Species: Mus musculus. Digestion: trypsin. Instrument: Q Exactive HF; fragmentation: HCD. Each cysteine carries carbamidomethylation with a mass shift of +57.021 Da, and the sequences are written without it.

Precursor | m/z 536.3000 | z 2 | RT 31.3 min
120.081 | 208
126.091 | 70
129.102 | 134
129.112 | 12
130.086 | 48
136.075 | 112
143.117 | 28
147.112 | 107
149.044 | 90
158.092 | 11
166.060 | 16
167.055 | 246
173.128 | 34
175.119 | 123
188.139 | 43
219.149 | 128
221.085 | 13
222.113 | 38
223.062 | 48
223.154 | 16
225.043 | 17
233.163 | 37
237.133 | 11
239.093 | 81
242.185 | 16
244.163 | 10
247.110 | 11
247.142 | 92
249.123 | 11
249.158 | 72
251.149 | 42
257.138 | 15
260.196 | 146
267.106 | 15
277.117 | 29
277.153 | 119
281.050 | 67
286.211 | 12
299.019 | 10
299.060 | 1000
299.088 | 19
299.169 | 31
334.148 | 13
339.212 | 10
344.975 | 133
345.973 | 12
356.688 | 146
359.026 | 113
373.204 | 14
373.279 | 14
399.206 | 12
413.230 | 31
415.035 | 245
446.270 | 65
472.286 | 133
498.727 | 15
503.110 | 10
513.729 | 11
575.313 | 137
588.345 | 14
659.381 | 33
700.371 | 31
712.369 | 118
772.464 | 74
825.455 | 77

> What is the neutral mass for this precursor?
By the relation M = (m/z − 1.00728) × 2, M is 1070.585 Da.

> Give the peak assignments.
175.119 [y1 +R], 446.270 [y4 +ATV], 575.313 [y5 +E], 712.369 [y6 +H], 356.688 [y6++], 825.455 [y7 +L], 413.230 [y7++], 247.142 [b2 +VF], 158.092 [y1-NH3], 219.149 [a2], 120.081 [immonium F], 129.112 [immonium R]

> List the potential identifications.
{"VFLHEATVR": "98%"}

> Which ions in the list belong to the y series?
y1, y4, y5, y6 and y7.

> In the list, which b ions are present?
b2.

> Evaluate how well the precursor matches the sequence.
-1.7 ppm, based on a calculated m/z of 536.3009.